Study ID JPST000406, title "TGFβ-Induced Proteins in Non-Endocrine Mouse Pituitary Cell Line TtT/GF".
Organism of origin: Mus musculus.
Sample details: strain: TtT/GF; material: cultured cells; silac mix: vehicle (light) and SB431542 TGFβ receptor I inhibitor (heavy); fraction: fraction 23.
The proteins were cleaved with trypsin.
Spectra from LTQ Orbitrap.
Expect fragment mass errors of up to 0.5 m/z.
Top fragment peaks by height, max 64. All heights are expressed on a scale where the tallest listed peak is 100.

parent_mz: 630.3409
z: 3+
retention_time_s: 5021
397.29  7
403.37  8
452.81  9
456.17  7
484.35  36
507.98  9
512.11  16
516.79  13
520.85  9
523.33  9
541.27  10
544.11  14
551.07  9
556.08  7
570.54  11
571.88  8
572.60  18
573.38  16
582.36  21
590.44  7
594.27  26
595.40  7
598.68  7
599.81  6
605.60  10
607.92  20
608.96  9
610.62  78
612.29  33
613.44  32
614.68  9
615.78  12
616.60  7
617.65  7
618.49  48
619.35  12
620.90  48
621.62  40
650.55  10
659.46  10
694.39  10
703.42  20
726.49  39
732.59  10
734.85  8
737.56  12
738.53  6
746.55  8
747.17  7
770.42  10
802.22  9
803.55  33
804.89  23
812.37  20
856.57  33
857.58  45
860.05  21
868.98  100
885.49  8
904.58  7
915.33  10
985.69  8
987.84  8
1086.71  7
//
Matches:
  AGK(+6)PVIC(cam)ATQMLESMIK(+6), probability 0.99
Mass error: -0.8 ppm
Share of listed intensity explained: 42%
Backbone bonds with an ion: 10 of 16
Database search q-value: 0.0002
From protein: Pyruvate kinase PKM (Pkm, P52480)
Residues: 320-336
Taxon: Mus musculus
Observed mass: 1888.001 Da
Residues the ladder does not order: A1-I6, M15-I16
Fragment assignments: 397.29 = y3; 452.81 = b9^2; 484.35 = y4; 507.98 = b10-18^2; 516.79 = b10^2; 544.11 = y9^2; 570.54 = y10-18^2; 572.60 = b6; 582.36 = b11^2; 613.44 = y5; 659.46 = y11^2; 703.42 = b13^2; 726.49 = y6; 732.59 = b7; 747.17 = b14^2; 803.55 = b8; 857.58 = y7; 860.05 = b16-18^2; 868.98 = b16^2; 904.58 = b9; 985.69 = y8; 1086.71 = y9